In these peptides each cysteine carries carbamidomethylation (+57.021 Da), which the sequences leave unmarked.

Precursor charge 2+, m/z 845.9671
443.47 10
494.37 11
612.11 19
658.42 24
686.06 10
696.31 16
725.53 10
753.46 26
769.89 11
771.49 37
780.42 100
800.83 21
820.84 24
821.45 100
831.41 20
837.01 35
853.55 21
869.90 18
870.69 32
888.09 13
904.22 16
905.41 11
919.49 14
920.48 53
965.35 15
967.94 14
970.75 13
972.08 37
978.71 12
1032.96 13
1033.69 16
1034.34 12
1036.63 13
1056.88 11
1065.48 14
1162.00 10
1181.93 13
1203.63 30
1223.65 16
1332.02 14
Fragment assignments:
821.45,y7
920.48,y8
771.49,b7
837.01,precursor-H2O++
870.69,b8
1203.63,b11
753.46,b7-H2O
658.42,b6 or y6
853.55,b8-NH3
1033.69,y9
Best match: VTELNTLVYGLENIL (confidence 0.90)
PTMs: none; Calculated mass: 1689.9189 Da; Share of listed intensity explained: 41%; Backbone bonds with an ion: 4 of 14; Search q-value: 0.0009; Source protein: 4-hydroxy-tetrahydrodipicolinate reductase (dapB, B1XIL4); Location: 261-275; Observed mass: 1689.920 Da; Stretches of unproven order: V1-T6, Y9-L11, E12-L15

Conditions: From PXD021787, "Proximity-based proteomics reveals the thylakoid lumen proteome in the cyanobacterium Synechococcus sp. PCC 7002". Species in the dataset: Synechococcus sp. and Picosynechococcus sp. PCC 7002. The sample was digested using trypsin. The mass spectrometer used for acquisition was Q Exactive HF-X. Fragment masses are of low resolution, good to about 0.5 m/z.